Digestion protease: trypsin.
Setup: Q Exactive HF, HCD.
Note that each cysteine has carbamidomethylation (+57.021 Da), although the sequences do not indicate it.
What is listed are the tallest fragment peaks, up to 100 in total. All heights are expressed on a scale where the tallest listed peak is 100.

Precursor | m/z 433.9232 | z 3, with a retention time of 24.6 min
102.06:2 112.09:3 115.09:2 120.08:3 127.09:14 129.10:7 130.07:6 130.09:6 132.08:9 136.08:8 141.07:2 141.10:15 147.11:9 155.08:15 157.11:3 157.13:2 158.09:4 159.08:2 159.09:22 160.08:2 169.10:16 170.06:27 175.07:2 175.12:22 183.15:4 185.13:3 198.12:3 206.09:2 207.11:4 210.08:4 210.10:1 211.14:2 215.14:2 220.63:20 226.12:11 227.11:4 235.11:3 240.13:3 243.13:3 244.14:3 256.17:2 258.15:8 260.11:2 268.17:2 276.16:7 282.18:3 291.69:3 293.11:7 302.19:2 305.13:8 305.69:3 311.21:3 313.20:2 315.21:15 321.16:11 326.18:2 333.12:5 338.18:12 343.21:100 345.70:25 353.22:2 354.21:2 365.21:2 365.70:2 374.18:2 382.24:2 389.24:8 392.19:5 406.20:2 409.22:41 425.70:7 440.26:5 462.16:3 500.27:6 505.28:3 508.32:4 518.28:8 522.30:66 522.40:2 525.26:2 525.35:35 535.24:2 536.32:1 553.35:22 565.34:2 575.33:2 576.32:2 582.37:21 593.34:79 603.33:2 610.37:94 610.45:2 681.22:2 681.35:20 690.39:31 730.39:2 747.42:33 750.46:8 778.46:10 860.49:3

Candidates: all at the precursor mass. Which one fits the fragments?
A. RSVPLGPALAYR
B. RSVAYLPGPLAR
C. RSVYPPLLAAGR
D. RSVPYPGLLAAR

Option A: RSVPLGPALAYR. Counting the matched b and y ions gives 18 for A, 7 for B, 4 for C and 7 for D.

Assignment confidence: secure
Peak labels: imm. R-NH3 (112.09); int(GP-CO) (127.09); imm. Y (136.08); int(PA-CO) (141.10); int(GP) (155.08); y1-H2O (157.11); int(AL-CO) (157.13); y1-NH3 (158.09); int(PA) (169.10); y1 (175.12); int(PL-CO) (183.15); int(AL) (185.13); int(AY-CO) (207.11); int(PL) (211.14); b4++ (220.63); int(GPA) (226.12); b2-NH3 (227.11); int(AY) (235.11); b2 (244.14); int(ALA) (256.17); int(PLG) (268.17); int(PAL) (282.18); b6++ (305.69); a3 (315.21); y2-NH3 (321.16); b3-NH3 (326.18); y2 (338.18); b3 (343.21); y6++ (345.70); int(PALA) (353.22); b7++ (354.21); y7-NH3++ (365.70); y3-NH3 (392.19); y3 (409.22); b4 (440.26); y4-NH3 (505.28); y4 (522.30); a5 (525.35); b5-NH3 (536.32); b5 (553.35); y5-NH3 (576.32); a6 (582.37); y5 (593.34); b6 (610.37); y6 (690.39); y7-NH3 (730.39); y7 (747.42); a8 (750.46); b8 (778.46); y8 (860.49)